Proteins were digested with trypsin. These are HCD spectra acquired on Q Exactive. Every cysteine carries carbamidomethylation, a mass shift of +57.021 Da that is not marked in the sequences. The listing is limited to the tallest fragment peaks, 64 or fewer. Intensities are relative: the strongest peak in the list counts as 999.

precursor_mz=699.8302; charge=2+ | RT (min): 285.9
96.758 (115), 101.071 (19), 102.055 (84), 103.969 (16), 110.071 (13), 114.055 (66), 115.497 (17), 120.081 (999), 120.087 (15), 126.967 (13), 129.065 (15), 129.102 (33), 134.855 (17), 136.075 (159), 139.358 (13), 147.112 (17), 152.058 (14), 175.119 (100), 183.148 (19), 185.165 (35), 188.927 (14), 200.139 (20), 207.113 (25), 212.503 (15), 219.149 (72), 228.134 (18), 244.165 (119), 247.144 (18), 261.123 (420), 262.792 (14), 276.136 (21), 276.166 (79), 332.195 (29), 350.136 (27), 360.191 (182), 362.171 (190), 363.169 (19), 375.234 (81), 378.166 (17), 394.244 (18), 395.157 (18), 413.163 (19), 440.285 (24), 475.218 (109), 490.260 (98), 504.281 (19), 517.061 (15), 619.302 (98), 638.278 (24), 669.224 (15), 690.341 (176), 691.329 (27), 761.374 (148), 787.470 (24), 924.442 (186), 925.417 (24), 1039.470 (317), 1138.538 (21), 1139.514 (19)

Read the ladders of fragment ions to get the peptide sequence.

The neutral mass of the precursor (m/z 699.8302, 2+) is 1397.646 Da.

Start at 19.018 (water plus a proton) and follow the y series from the C-terminus:
y1 175.119: +156.101 = R
y2 276.166: +101.047 = T
y3 375.234: +99.068 = V
y4 490.260: +115.026 = D
y5 619.302: +129.042 = E
y6 690.341: +71.039 = A
y7 761.374: +71.033 = A
y8 924.442: +163.068 = Y
y9 1039.470: +115.028 = D
y10 1138.538: +99.068 = V
How far from the last y ion to MH+? 260.12 = a gap, perhaps L/I + M(+15.99), or P + Y

The b series is read from the N-terminus and starts from a proton (1.007):
b1 114.055: +113.048 = A with the terminal +42.01
b2 261.123: +147.068 = F
b3 360.191: +99.068 = V
b4 475.218: +115.027 = D
b5 638.278: +163.060 = Y

The peptide comes out as [+42.0106]-AFVDYAAEDVTR, calculated mass 1397.646 Da.

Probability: 0.99
What each peak is: {"y1": 175.12, "y2": 276.17, "y3": 375.23, "y4": 490.26, "y5": 619.30, "y6": 690.34, "y7": 761.37, "y8": 924.44, "y9": 1039.47, "y10": 1138.54, "b1": 114.06, "b2": 261.12, "b3": 360.19, "b4": 475.22, "b5": 638.28, "a3": 332.20, "internal FV-CO": 219.15, "internal FV": 247.14, "internal DYA": 350.14, "internal FVD": 362.17, "internal VDY": 378.17, "imm. E": 102.06, "imm. F": 120.08, "imm. Y": 136.08}